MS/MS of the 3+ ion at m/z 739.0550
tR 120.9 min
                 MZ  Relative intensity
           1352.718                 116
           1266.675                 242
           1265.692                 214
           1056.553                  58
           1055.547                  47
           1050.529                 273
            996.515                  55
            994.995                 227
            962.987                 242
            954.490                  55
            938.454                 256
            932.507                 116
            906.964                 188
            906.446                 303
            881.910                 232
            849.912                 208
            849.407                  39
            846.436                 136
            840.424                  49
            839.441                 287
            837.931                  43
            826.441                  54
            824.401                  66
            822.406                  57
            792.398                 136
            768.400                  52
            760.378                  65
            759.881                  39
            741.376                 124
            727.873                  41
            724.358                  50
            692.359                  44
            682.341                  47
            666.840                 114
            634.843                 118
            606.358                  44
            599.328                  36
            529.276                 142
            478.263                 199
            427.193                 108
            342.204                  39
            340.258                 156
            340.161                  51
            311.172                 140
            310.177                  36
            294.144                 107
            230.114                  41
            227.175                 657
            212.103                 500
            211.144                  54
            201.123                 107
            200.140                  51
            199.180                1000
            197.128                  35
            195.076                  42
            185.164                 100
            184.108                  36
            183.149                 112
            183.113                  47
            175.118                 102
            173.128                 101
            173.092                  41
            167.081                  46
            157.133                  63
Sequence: LIILDEADAM[+15.9949]TNAAQNALRR
Estimated probability: 90%
Modifications: oxidation on M10; Formula: C92H159N29O32S; Theoretical neutral mass: 2214.1427 Da; Precursor error: +0.2 ppm; Cleavages seen: 8 of 19; Taxon: Saccharomyces cerevisiae
Fragment annotation: 175.118 = y1 | 199.180 = a2 | 227.175 = b2 | 340.258 = b3 | 342.204 = int. ILD | 634.843 = y12-CH4SO^2 | 666.840 = y12^2 | 692.359 = y13-CH4SO^2 | 724.358 = y13^2 | 727.873 = y14-CH4SO^2 | 759.881 = y14^2 | 760.378 = y14^2+i | 792.398 = y15-CH4SO^2 | 824.401 = y15^2 | 849.912 = y16-CH4SO^2 | 881.910 = y16^2 | 938.454 = y17^2 | 994.995 = y18^2 | 996.515 = y9-NH3

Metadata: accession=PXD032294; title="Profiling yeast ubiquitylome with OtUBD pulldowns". Biological source: Saccharomyces cerevisiae. Cleaved with trypsin. Data acquired on Q Exactive.